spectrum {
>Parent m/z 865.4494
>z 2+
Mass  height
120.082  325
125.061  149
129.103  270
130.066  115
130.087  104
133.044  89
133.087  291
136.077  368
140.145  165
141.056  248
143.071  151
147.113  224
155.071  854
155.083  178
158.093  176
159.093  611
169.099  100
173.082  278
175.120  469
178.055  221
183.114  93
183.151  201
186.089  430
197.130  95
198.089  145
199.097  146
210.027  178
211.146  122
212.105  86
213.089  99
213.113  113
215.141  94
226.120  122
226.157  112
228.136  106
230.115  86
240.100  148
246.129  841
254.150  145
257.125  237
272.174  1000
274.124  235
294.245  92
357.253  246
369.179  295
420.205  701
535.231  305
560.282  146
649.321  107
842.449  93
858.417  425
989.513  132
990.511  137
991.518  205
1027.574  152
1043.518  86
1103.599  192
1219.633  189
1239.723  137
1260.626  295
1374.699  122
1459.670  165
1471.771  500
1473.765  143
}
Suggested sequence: LAWVGDVFTATPAEPR
Confidence in the match: 0.50
Neutral mass: 1728.884 Da
Assigned peaks:
120.082,F immonium
158.093,y1-NH3+
159.093,W immonium
175.120,y1+
272.174,y2+
842.449,y8+
989.513,b9+
990.511,b9+ 13C
1260.626,y12+

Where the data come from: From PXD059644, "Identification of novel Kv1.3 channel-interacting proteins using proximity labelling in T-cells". The sample originates from Homo sapiens. Sample details: strain: Jurkat clone E6-1; material: cells; medium: RPMI-1640 with 10% FBS. Enzyme used for proteolysis: trypsin. The instrument in this experiment was Q Exactive. The peak lists were processed by MaxQuant, which moves fragments of known charge to their 1+ m/z.